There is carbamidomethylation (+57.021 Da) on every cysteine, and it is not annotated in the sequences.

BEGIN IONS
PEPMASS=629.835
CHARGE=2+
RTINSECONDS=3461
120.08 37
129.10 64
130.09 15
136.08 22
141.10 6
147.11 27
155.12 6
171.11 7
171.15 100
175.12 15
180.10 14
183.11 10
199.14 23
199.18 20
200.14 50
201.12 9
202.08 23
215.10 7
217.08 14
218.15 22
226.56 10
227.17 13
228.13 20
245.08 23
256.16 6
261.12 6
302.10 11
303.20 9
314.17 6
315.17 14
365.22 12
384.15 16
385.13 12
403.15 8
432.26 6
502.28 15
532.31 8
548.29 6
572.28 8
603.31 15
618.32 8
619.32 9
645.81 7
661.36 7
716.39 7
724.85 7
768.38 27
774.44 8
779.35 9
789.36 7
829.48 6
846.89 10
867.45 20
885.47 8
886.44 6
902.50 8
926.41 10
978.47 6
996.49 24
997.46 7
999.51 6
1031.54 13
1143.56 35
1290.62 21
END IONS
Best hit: NLEQLESNIKA - good, 95%
Mods: none | Elemental formula: C53H91N15O20 | Theoretical neutral mass: 1257.6565 Da | Bonds covered: 6 of 10 | Protein match: Oxidoreductase, aryl-alcohol dehydrogenase like protein (Ferpe_1197, H9UCP2) | Protein positions: 271-281 | Taxon: Fervidobacterium pennivorans | Precursor neutral mass: 1257.655 Da | Cleavage: one end was not made by the enzyme | Order not shown by the fragments: N1-L2, S7-I9, K10-A11
What each peak is: {"200.14": "a2", "218.15": "y2", "228.13": "b2", "1031.54": "y9", "201.12": "y2-NH3", "902.50": "y8", "774.44": "y7", "885.47": "y8-NH3", "532.31": "y5", "661.36": "y6"}

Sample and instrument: Source organism: Fervidobacterium pennivorans DSM 9078. Experimental condition: strain: DSM 9078; genome: CP003260. The protein sample was treated with trypsin for digestion. The data come from Orbitrap Exploris 480.